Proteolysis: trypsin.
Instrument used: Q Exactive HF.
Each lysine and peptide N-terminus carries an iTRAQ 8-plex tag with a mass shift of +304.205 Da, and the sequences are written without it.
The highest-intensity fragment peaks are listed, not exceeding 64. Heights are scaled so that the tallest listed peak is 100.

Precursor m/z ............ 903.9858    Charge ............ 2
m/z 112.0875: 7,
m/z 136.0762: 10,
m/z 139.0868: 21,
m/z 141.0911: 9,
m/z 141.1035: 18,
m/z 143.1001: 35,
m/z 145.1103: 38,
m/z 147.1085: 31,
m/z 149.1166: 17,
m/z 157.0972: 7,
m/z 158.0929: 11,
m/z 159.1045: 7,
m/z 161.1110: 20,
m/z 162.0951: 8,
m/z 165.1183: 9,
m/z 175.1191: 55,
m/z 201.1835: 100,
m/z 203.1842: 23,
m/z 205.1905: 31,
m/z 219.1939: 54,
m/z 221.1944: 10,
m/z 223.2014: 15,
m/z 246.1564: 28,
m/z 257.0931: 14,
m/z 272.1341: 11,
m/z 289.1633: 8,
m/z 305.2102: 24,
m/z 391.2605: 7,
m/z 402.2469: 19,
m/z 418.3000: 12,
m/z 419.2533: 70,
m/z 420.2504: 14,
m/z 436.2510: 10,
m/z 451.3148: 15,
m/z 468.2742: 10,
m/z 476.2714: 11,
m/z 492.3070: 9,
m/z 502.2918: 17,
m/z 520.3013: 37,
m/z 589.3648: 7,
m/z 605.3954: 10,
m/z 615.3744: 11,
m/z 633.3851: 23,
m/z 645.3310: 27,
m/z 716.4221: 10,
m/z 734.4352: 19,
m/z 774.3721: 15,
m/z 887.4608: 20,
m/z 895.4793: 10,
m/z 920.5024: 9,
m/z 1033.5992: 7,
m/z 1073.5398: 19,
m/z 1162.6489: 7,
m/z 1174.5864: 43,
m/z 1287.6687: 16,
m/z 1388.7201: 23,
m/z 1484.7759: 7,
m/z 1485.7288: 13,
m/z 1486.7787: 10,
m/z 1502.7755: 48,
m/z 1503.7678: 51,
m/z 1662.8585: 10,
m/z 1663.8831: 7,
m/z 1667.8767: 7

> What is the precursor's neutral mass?
1805.957 Da, found by subtracting 1.00728 from the m/z and multiplying the difference by 2.

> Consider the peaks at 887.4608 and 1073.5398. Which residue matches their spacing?
The difference is 186.0790, which corresponds to tryptophan (W), residue mass 186.0793.

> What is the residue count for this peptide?
It has 12 residues.

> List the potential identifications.
1) NTITWLENELNR, almost certain, 99%

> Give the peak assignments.
175.12 [y1], 289.16 [y2], 402.25 [y3], 645.33 [y5], 774.37 [y6], 887.46 [y7], 1073.54 [y8], 1174.59 [y9], 1287.67 [y10], 1388.72 [y11], 419.25 [b1], 520.30 [b2], 633.39 [b3], 734.44 [b4], 1033.60 [b6], 1162.65 [b7], 158.09 [y1-NH3], 272.13 [y2-NH3], 502.29 [b2-H2O], 615.37 [b3-H2O], 716.42 [b4-H2O], 391.26 [a1], 492.31 [a2], 605.40 [a3], 895.48 [parent-NH3++], 112.09 [imm R-NH3], 305.21 [cleaved tag]